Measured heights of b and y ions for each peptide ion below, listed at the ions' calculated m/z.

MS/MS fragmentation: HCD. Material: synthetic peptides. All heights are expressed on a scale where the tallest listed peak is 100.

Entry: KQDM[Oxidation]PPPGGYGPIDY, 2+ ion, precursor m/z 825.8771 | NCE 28
182.0812 <21> "y1"
297.1081 <40> "y2"
372.1878 <12> "b3"
410.1922 <7> "y3"
462.7158 <5> "b9++"
507.2449 <63> "y4"
519.2231 <72> "b4"
564.2664 <53> "y5"
572.7582 <43> "b11++"
616.2759 <24> "b5"
621.2846 <48> "b12++"
677.8267 <27> "b13++"
713.3287 <17> "b6"
727.3297 <6> "y6"
735.3401 <37> "b14++"
784.3512 <7> "y7"
810.3815 <8> "b7"
867.4029 <26> "b8"
924.4244 <36> "b9"
938.4254 <31> "y9"
1035.4781 <37> "y10"
1087.4877 <89> "b10"
1132.5310 <62> "y11"
1144.5092 <100> "b11"
1354.6460 <8> "b13"

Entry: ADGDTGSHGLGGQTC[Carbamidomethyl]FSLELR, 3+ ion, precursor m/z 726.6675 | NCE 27
175.1190 <15> "y1"
187.0713 <40> "b2"
244.0928 <10> "b3"
288.2030 <27> "y2"
359.1198 <14> "b4"
382.7187 <3> "y6++"
417.2456 <25> "y3"
460.1674 <7> "b5"
462.7340 <15> "y7++"
484.7070 <2> "b11++"
513.2579 <13> "y8++"
530.3297 <25> "y4"
577.2471 <16> "b13++"
617.3617 <88> "y5"
627.7709 <20> "b14++"
634.3086 <4> "y11++"
707.7863 <8> "b15++"
719.3614 <3> "y13++"
741.2798 <4> "b8"
764.4301 <100> "y6"
781.3204 <4> "b16++"
787.8908 <5> "y14++"
798.3013 <5> "b9"
824.8364 <4> "b17++"
831.4069 <4> "y15++"
859.9176 <21> "y16++"
910.4414 <30> "y17++"
924.4608 <66> "y7"
967.9549 <10> "y18++"
968.4068 <16> "b11"
996.4656 <48> "y19++"
1025.5084 <43> "y8"
1053.9791 <14> "y20++"
1153.4868 <20> "b13"
1254.5345 <9> "b14"
1267.6100 <7> "y11"
1380.6940 <2> "y12"
1437.7155 <3> "y13"

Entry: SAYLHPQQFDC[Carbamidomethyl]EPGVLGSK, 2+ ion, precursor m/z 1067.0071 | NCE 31
147.1128 <19> "y1"
234.1448 <13> "y2"
291.1663 <38> "y3"
322.1397 <45> "b3"
404.2504 <51> "y4"
435.2238 <13> "b4"
560.3402 <12> "y6"
572.2827 <57> "b5"
594.2776 <7> "b10++"
657.3930 <94> "y7"
674.2930 <9> "b11++"
781.3694 <12> "y14++"
797.3940 <11> "b7"
849.8989 <27> "y15++"
925.4526 <7> "b8"
946.4662 <23> "y9"
1061.4932 <10> "y10"
1187.5480 <17> "b10"
1208.5616 <9> "y11"
1464.6787 <7> "y13"
1476.6212 <33> "b12"
1561.7316 <100> "y14"
1729.7639 <10> "b15"
1842.8479 <10> "b16"

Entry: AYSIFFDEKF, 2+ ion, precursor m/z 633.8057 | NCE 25
166.0863 <8> "y1"
235.1077 <38> "b2"
294.1812 <7> "y2"
322.1397 <25> "b3"
416.6974 <4> "y6++"
423.2238 <8> "y3"
435.2238 <4> "b4"
516.7555 <2> "y8++"
538.2507 <12> "y4"
582.2922 <2> "b5"
598.2871 <4> "y9++"
685.3192 <28> "y5"
832.3876 <75> "y6"
844.3876 <1> "b7"
945.4716 <22> "y7"
973.4302 <2> "b8"
1032.5037 <100> "y8"
1101.5251 <2> "b9"
1195.5670 <3> "y9"

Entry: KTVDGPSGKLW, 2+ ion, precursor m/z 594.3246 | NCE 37
205.0972 <100> "y1"
230.1499 <21> "b2"
318.1812 <52> "y2"
329.2183 <18> "b3"
444.2453 <52> "b4"
446.2762 <15> "y3"
492.2797 <18> "b10++"
501.2667 <12> "b5"
503.2976 <12> "y4"
598.3195 <6> "b6"
685.3515 <21> "b7"
687.3824 <18> "y6"
742.3730 <45> "b8"
744.4039 <45> "y7"
859.4308 <21> "y8"
870.4680 <64> "b9"
958.4993 <15> "y9"
983.5520 <15> "b10"
1059.5470 <18> "y10"

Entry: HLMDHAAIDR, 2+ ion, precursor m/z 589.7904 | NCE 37
175.1190 <55> "y1"
251.1503 <88> "b2"
290.1459 <4> "y2"
317.6419 <3> "b5++"
341.6852 <9> "y6++"
353.1605 <4> "b6++"
388.6790 <3> "b7++"
399.1987 <3> "y7++"
403.2299 <4> "y3"
464.7189 <7> "y8++"
474.2671 <15> "y4"
497.2177 <14> "b4"
521.2609 <7> "y9++"
545.3042 <20> "y5"
634.2766 <4> "b5"
682.3631 <88> "y6"
776.3508 <4> "b7"
797.3900 <27> "y7"
928.4305 <100> "y8"
1041.5146 <32> "y9"

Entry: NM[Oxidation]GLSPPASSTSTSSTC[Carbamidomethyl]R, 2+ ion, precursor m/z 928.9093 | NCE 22
175.1190 <2> "y1"
262.0856 <13> "b2"
319.1071 <10> "b3"
335.1496 <1> "y2"
432.1911 <28> "b4"
436.1973 <2> "y3"
519.2231 <57> "b5"
523.2293 <3> "y4"
610.2614 <4> "y5"
616.2759 <2> "b6"
669.8013 <53> "y13++"
711.3090 <3> "y6"
713.3287 <8> "b7"
784.3658 <6> "b8"
798.3701 <9> "y16++"
871.3978 <4> "b9"
871.8878 <4> "y17++"
899.3887 <4> "y8"
958.4299 <2> "b10"
986.4208 <7> "y9"
1059.4775 <2> "b11"
1073.4528 <9> "y10"
1144.4899 <1> "y11"
1241.5426 <8> "y12"
1247.5573 <1> "b13"
1338.5955 <100> "y13"
1425.6274 <39> "y14"
1538.7115 <2> "y15"
1595.7330 <7> "y16"

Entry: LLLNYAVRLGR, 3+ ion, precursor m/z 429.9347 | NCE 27
227.1754 <8> "b2"
417.7509 <4> "y7++"
474.7723 <17> "y8++"
531.3143 <100> "y9++"
587.8564 <30> "y10++"

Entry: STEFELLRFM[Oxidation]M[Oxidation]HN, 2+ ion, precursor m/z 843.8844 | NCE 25
133.0608 <2> "y1"
189.0870 <7> "b2"
270.1197 <41> "y2"
318.1296 <16> "b3"
417.1551 <21> "y3"
465.1980 <9> "b4"
547.2677 <6> "y8++"
564.1905 <11> "y4"
594.2406 <18> "b5"
611.7890 <8> "y9++"
685.3232 <35> "y10++"
707.3246 <17> "b6"
711.2589 <22> "y5"
749.8445 <24> "y11++"
777.8576 <100> "b12++"
800.3683 <9> "y12++"
820.4087 <9> "b7"
867.3600 <31> "y6"
976.5098 <28> "b8"
980.4441 <20> "y7"
1093.5281 <16> "y8"
1123.5782 <14> "b9"
1222.5707 <9> "y9"
1270.6136 <19> "b10"
1369.6392 <5> "y10"
1417.6490 <17> "b11"

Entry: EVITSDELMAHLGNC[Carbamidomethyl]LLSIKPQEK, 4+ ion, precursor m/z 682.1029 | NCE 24
229.1183 <21> "b2"
342.2024 <4> "b3"
415.2425 <1> "y7++"
471.7846 <1> "y8++"
501.2667 <2> "y4"
613.6587 <2> "y16+++"
629.3617 <2> "y5"
651.3534 <4> "y17+++"
693.8741 <5> "y12++"
694.3676 <9> "y18+++"
732.7099 <20> "y19+++"
750.4161 <2> "y13++"
761.7206 <60> "y20+++"
795.4031 <100> "y21+++"
818.9456 <5> "y14++"
829.4778 <5> "y7"
833.0978 <48> "y22+++"
854.4642 <4> "y15++"
919.9844 <4> "y16++"
942.5618 <2> "y8"
1142.0773 <2> "y20++"

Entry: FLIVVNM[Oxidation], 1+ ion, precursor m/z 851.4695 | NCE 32
166.0532 <32> "y1"
261.1598 <100> "b2"
280.0962 <49> "y2"
374.2438 <88> "b3"
379.1646 <20> "y3"
473.3122 <27> "b4"
478.2330 <5> "y4"
572.3807 <3> "b5"
591.3171 <2> "y5"